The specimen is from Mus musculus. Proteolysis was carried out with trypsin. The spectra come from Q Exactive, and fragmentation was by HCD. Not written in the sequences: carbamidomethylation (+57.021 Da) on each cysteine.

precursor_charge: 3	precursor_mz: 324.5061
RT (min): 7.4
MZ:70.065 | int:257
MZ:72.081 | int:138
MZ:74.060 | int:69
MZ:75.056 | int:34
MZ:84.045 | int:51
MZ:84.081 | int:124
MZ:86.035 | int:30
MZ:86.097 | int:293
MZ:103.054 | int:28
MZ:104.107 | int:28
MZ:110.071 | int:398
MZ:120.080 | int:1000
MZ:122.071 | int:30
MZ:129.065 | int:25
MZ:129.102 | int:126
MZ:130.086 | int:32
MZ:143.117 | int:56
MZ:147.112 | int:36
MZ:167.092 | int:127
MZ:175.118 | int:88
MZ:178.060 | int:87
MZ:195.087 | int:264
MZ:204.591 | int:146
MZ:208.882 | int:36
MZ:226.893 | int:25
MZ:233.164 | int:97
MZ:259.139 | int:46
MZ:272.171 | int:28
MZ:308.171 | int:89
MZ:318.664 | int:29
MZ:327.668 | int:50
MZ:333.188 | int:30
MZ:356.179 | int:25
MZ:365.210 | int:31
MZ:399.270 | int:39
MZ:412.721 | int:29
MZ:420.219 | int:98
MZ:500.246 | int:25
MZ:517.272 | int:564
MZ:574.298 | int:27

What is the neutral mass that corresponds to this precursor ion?
That works out to 970.496 Da: (m/z − 1.00728) × 3.

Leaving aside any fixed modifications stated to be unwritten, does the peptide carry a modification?
Modifications to report: none.

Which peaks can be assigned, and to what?
y1+ at 175.12 | y3+ at 333.19 | y4+ at 420.22 | y5+ at 517.27 | y5++ at 259.14 | y6++ at 327.67 | y7++ at 356.18 | y8++ at 412.72 | y5-NH3+ at 500.25 | y6-H2O++ at 318.66 | a2+ at 233.16 | internal-GH-CO at 167.09 | internal-GH at 195.09 | internal-LGH at 308.17 | immonium P at 70.07 | immonium T at 74.06 | immonium L/I at 86.10 | immonium H at 110.07 | immonium F at 120.08

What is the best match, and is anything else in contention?
FLGHPSGTR
Match probability: 0.99

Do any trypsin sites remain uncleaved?
No, none.

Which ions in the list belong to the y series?
y1, y3, y4, y5, y6, y7 and y8.

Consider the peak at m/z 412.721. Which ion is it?
Assignment for m/z 412.721: y8++, i.e. the last 8 residues (LGHPSGTR), charge 2+.